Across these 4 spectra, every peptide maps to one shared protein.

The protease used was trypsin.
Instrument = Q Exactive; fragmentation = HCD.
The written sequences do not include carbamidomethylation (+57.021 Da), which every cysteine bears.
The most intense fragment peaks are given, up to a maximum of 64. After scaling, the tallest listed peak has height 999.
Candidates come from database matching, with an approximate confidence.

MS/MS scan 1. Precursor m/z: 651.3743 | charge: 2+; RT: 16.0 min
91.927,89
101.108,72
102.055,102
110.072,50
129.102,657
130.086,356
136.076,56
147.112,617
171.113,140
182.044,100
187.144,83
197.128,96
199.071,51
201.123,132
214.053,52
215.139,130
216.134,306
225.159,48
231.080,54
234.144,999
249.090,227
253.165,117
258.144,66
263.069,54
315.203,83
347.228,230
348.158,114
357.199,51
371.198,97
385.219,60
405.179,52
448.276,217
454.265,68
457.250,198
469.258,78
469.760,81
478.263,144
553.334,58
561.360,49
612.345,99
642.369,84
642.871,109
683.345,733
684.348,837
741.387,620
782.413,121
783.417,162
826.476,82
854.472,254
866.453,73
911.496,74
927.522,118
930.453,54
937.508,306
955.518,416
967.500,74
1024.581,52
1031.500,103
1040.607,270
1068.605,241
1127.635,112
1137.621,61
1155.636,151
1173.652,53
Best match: LRDNLEITLSK
Probability: 99%
Annotation: 101.108 is immonium K, 102.055 is immonium E, 129.102 is y1-H2O, 130.086 is y1-NH3, 147.112 is y1, 187.144 is int. IT-CO, 197.128 is int. IT-H2O, 201.123 is int. LS, 215.139 is int. IT, 216.134 is y2-H2O, 234.144 is y2, 253.165 is b2-NH3, 347.228 is y3, 371.198 is b6^2+, 385.219 is b3, 448.276 is y4, 469.258 is b8-H2O^2+, 469.760 is b8-H2O^2+ isotope, 478.263 is b8^2+, 561.360 is y5, 612.345 is b5, 642.369 is p-H2O^2+, 642.871 is p-H2O^2+ isotope, 741.387 is b6, 826.476 is a7, 854.472 is b7, 927.522 is a8, 937.508 is b8-H2O, 955.518 is b8, 1040.607 is a9, 1068.605 is b9, 1127.635 is a10, 1137.621 is b10-H2O, 1155.636 is b10

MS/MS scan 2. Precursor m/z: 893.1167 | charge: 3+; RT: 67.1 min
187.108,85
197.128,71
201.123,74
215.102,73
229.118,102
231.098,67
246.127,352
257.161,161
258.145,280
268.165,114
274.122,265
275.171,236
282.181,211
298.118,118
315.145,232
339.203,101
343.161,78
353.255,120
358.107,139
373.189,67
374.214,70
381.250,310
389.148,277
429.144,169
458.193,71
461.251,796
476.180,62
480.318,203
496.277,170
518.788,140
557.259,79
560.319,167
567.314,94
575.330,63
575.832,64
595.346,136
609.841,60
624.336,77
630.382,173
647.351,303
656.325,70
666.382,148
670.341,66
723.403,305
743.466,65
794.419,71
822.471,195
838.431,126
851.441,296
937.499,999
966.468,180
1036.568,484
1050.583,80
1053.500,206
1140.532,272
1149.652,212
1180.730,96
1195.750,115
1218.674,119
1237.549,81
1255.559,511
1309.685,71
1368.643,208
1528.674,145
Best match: VPALVDAGVDVLCIDSSDGFSVWQK
Probability: 98%
Annotation: 187.108 is int. SV, 197.128 is b2, 201.123 is int. ID-CO, 215.102 is int. VD, 229.118 is int. ID, 246.127 is int. LC-CO, 257.161 is y2-H2O, 258.145 is y2-NH3, 268.165 is b3, 274.122 is int. LC, 275.171 is y2, 282.181 is int. PAL, 315.145 is int. WQ, 343.161 is int. VDAG, 353.255 is a4, 373.189 is int. VLC, 381.250 is b4, 389.148 is int. CID, 461.251 is y3, 476.180 is int. CIDS, 480.318 is b5, 496.277 is int. PALVD, 560.319 is y4, 567.314 is int. PALVDA, 595.346 is b6, 647.351 is y5, 666.382 is b7, 723.403 is b8, 794.419 is y6, 822.471 is b9, 851.441 is y7, 937.499 is b10, 966.468 is y8, 1036.568 is b11, 1053.500 is y9, 1140.532 is y10, 1149.652 is b12, 1237.549 is y11-H2O, 1255.559 is y11, 1309.685 is b13, 1368.643 is y12, 1528.674 is y13

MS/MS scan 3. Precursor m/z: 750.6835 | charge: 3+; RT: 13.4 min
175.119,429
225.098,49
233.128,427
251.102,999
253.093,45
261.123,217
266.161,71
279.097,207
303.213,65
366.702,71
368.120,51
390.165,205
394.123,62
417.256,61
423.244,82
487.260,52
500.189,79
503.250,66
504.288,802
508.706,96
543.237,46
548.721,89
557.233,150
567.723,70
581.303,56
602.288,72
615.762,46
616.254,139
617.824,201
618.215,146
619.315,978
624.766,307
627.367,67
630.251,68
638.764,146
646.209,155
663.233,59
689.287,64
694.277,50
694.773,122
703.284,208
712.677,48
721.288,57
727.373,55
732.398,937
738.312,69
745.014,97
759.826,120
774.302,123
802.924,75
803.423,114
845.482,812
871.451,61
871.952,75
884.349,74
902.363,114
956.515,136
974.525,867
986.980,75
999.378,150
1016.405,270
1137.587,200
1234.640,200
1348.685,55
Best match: DYDDHKQNPYELLDSNKR
Probability: 99%
Annotation: 175.119 is y1, 225.098 is int. DH-CO, 233.128 is int. PY-CO, 251.102 is a2, 253.093 is int. DH, 261.123 is int. PY, 266.161 is int. HK, 279.097 is b2, 303.213 is y2, 366.702 is y6^2+, 368.120 is int. DDH, 390.165 is int. PYE, 394.123 is b3, 417.256 is y3, 423.244 is y7^2+, 487.260 is y4-NH3, 500.189 is b8-NH3^2+, 503.250 is int. PYEL, 504.288 is y4, 508.706 is b8^2+, 548.721 is b9-NH3^2+, 557.233 is b9^2+, 602.288 is y5-NH3, 617.824 is y10^2+, 618.215 is a5, 619.315 is y5, 630.251 is b10-NH3^2+, 638.764 is b10^2+, 646.209 is b5, 694.277 is b11-H2O^2+, 694.773 is b11-NH3^2+, 703.284 is b11^2+, 732.398 is y6, 745.014 is p-NH3^3+, 759.826 is b12^2+, 774.302 is b6, 802.924 is y13^2+, 803.423 is y13^2+ isotope, 845.482 is y7, 871.451 is y14^2+, 871.952 is y14^2+ isotope, 884.349 is b7-H2O, 902.363 is b7, 956.515 is y8-H2O, 974.525 is y8, 999.378 is b8-NH3, 1016.405 is b8, 1137.587 is y9, 1234.640 is y10, 1348.685 is y11

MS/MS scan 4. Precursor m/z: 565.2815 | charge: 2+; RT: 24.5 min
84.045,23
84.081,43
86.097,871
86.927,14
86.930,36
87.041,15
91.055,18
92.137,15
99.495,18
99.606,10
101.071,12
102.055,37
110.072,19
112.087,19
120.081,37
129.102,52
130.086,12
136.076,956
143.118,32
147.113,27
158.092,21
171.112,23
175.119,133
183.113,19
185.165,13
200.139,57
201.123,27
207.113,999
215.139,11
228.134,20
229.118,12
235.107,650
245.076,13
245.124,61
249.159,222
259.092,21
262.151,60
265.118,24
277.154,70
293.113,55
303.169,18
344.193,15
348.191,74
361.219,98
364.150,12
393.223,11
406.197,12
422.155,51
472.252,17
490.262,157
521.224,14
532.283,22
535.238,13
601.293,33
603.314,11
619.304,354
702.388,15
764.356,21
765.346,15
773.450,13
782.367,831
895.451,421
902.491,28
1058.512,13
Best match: AYIYEEVSR
Probability: 99%
Annotation: 84.045 is immonium E-H2O, 86.097 is immonium L/I, 102.055 is immonium E, 112.087 is immonium R-NH3, 136.076 is immonium Y, 158.092 is y1-NH3, 175.119 is y1, 201.123 is int. EV-CO, 207.113 is a2, 229.118 is int. EV, 235.107 is b2, 245.124 is y2-NH3, 249.159 is int. YI-CO, 259.092 is int. EE, 262.151 is y2, 265.118 is int. YE-CO, 277.154 is int. YI, 293.113 is int. YE, 344.193 is y3-NH3, 348.191 is b3, 361.219 is y3, 406.197 is int. IYE, 422.155 is int. YEE, 472.252 is y4-H2O, 490.262 is y4, 521.224 is int. YEEV, 535.238 is int. IYEE, 601.293 is y5-H2O, 619.304 is y5, 764.356 is y6-H2O, 765.346 is y6-NH3, 782.367 is y6, 895.451 is y7, 1058.512 is y8

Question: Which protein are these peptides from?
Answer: IMP dehydrogenase (Cthe_0681, A3DD87, Acetivibrio thermocellus).

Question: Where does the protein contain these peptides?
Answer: AYIYEEVSR (2-10), DYDDHKQNPYELLDSNKR (214-231), VPALVDAGVDVLCIDSSDGFSVWQK (247-271), LRDNLEITLSK (442-452).

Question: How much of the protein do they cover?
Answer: 13%, that is 63 of 497 residues.